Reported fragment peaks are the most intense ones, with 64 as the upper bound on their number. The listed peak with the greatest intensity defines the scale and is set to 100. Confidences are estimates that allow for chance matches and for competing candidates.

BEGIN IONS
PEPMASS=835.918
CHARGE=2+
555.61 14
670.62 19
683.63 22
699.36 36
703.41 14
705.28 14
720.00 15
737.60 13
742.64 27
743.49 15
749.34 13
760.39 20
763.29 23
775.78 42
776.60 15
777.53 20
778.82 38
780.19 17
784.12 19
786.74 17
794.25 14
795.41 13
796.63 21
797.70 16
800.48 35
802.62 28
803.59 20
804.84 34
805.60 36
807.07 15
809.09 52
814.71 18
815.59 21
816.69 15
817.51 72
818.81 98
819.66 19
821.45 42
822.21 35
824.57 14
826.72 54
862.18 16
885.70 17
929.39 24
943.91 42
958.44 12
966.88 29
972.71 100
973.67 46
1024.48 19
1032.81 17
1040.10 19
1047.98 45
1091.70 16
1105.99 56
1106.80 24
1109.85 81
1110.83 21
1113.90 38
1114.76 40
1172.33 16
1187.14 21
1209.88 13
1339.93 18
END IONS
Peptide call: DAYLVHPAHTAYANK (firm)
Mods: none | Elemental formula: C76H111N21O22 | Calculated monoisotopic mass: 1669.8213 Da | Matched intensity: 27% | Cleavages seen: 7 of 14 | Precursor neutral mass: 1669.821 Da | Order taken from the database: A2-V5, H9-T10, A11-Y12, A13-K15
Fragment matches: 972.71 -> y9 | 1109.85 -> y10 | 1105.99 -> b10 | 973.67 -> y9 M+1 | 778.82 -> y14(2+) | 699.36 -> b6 | 804.84 -> y7 | 1106.80 -> b10 M+1 | 796.63 -> b7 | 1110.83 -> y10 M+1 | 1339.93 -> b12 | 555.61 -> y10(2+)

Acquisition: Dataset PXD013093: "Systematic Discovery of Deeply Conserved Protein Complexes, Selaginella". The sample analysed here came from Selaginella moellendorffii. The peptides come from proteins digested with trypsin. Recorded on Orbitrap Fusion Lumos. Expect fragment mass errors of up to 0.5 m/z.